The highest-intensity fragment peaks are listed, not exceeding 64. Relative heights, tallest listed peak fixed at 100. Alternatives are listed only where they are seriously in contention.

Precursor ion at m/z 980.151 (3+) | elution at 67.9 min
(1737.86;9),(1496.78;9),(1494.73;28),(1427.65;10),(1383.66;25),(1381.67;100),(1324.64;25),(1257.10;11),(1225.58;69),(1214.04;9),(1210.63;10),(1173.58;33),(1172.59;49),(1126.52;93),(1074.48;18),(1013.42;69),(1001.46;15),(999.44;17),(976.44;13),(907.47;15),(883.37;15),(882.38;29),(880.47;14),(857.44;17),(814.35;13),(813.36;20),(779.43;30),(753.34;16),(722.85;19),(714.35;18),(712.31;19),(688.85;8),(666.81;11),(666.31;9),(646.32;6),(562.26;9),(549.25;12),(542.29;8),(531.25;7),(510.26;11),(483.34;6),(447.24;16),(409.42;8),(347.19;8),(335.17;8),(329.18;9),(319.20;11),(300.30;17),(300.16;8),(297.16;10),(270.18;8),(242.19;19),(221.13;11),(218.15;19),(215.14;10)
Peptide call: ADLKNEDNSSKELIGVVIMENEYEAK (99%)
Mods: none
Monoisotopic mass: 2937.4277 Da
Intensity explained: 54%
Protein match: Single-strand telomeric DNA-binding protein GBP2, putative (PF3D7_1006800, Q8IJX3)
Taxon: Plasmodium falciparum
Neutral mass: 2937.431 Da
Order taken from the database: A1-L3, K4-N5, E6-S10, K11-E12, N21-E22, A25-K26
Fragment ions: y12 (1381.67) | y9 (1126.52) | y10 (1225.58) | y8 (1013.42) | y7 (882.38) | y11 (1324.64) | y2 (218.15) | b13++ (722.85) | LK internal (242.19) | b10 (1074.48) | b16++ (857.44) | y6 (753.34) | b8-NH3 (883.37) | b12++ 13C (666.81) | y4 (510.26) | b13-NH3 (1427.65) | b12++ (666.31) | y3-H2O (329.18) | b3 (300.16) | b5 (542.29) | y3 (347.19) | IGV internal (270.18)

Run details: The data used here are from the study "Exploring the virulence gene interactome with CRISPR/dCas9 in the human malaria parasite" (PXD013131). Organism of origin: Plasmodium falciparum 3D7. Conditions of this sample: strain: 3D7. The digestion used trypsin. Fragment spectra were generated by HCD and measured on Q Exactive HF-X.